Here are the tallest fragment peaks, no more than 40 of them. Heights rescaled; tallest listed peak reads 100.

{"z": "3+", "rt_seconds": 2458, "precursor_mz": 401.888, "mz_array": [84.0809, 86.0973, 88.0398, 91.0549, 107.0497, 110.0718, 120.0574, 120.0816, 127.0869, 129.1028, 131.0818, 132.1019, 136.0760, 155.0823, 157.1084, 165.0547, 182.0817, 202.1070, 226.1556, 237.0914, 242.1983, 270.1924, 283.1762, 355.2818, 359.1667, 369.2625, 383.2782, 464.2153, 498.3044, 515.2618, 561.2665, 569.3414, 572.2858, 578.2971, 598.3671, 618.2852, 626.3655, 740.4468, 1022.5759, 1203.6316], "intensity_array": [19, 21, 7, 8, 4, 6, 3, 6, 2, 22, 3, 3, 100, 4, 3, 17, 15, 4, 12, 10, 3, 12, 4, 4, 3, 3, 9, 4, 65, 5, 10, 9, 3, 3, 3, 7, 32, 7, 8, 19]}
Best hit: RIIDAGPKGNY, probability 0.99
Mods: none
Formula: C53H86N16O16
Matched intensity: 73%
Bonds covered: 6 of 10
Order not fixed by the main ion series: R1-I2, P7-N10
Annotation:
84.0809  immonium K-NH3
86.0973  immonium L/I
88.0398  immonium D
127.0869  b2-NH3 2+
136.0760  immonium Y
155.0823  internal GP
182.0817  y1
226.1556  internal PK
242.1983  a2
270.1924  b2
283.1762  internal GPK
355.2818  a3
383.2782  b3
464.2153  y4-NH3
498.3044  b4
561.2665  y5-NH3
569.3414  b5
578.2971  y5
598.3671  a6
618.2852  y6-NH3
626.3655  b6
1022.5759  b10

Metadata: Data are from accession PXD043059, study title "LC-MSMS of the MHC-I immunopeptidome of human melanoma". Derived from Homo sapiens. Conditions of this sample: extract: MHC class I immunoprecipitated peptides. Protease treatment was omitted before the peptides were measured. Spectra were acquired on orbitrap.